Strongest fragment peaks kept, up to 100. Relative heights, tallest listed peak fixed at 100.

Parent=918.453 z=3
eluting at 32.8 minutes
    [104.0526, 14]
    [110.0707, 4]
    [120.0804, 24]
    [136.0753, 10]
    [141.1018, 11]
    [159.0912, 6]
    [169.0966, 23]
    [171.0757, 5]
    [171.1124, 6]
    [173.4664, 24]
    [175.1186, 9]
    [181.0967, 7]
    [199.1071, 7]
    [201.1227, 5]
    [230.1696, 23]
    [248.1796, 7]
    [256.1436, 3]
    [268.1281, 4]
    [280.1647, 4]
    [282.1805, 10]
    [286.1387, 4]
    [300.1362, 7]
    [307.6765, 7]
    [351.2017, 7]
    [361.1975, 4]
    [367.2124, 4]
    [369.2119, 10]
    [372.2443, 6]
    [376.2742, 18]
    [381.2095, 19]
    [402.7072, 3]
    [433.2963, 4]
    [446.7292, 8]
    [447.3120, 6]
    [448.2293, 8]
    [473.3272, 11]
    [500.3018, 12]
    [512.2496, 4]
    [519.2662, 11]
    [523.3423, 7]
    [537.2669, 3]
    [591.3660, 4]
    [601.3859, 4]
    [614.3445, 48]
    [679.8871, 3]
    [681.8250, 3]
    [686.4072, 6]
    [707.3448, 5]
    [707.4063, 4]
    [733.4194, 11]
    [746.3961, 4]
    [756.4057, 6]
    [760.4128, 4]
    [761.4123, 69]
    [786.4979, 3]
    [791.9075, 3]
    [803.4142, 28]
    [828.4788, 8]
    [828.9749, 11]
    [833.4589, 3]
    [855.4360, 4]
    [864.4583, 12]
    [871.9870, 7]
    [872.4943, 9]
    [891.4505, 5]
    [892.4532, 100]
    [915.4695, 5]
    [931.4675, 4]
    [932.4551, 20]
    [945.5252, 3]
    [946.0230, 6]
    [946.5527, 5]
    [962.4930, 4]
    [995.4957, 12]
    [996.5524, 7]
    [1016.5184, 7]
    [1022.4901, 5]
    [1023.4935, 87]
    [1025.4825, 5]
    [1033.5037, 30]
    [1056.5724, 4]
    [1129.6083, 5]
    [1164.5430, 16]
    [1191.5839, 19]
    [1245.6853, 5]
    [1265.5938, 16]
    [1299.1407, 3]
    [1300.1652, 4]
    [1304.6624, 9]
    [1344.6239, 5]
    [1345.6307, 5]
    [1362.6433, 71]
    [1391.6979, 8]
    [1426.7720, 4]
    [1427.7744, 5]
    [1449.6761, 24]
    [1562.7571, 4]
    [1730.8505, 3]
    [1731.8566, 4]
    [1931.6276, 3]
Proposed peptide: [TMT6plex]-AAQNFMMPALSPTMTEGNIASWR (prob. 0.99)
Mods: a TMT 6/10/11-plex tag on the N-terminus
Elemental formula: C117[13C]4H190N31[15N]O35S3
Monoisotopic mass: 2752.3338 Da
Matched intensity: 72%
Source protein: Pyruvate dehydrogenase complex protein X component, mitochondrial (CTHT_0025050, G0S5Q0)
Taxon: Chaetomium thermophilum
Neutral mass: 2752.337 Da
What each peak is:
104.05 M immonium
120.08 F immonium
141.10 int(PA-CO)
159.09 W immonium
169.10 int(PA)
171.11 int(PT-CO)
175.12 y1
181.10 int(PT-H2O)
199.11 int(PT)
201.12 int(LS)
230.17 cleaved tag
268.13 int(SPT-H2O)
282.18 int(PAL)
286.14 int(SPT)
300.14 int(MPA)
307.68 y5-H2O^2
361.20 y2
369.21 int(PALS)
372.24 b2
448.23 y3
500.30 b3
519.27 y4
614.34 b4
681.83 y12^2
733.42 a5
746.40 y6
761.41 b5
803.41 y7
864.46 a6
892.45 b6
932.46 y8
995.50 a7
1023.49 b7
1033.50 y9
1164.54 y10
1191.58 b9
1265.59 y11
1304.66 b10
1344.62 y12-H2O
1345.63 y12-H2O isotope
1362.64 y12
1391.70 b11
1449.68 y13
1562.76 y14
1730.85 y16
1731.86 y16 isotope

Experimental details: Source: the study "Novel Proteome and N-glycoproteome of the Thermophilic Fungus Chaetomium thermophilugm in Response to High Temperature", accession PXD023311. The sample analysed here came from Thermochaetoides thermophila. Sample details: strain: CGMCC 3.17990; material: mycelium; medium: CCM medium; time: 3 days growth; temperature: 30, 50 and 55 °C mixed in one TMT set; fraction: 5. Protease: trypsin. Acquisition: HCD on Q Exactive Plus.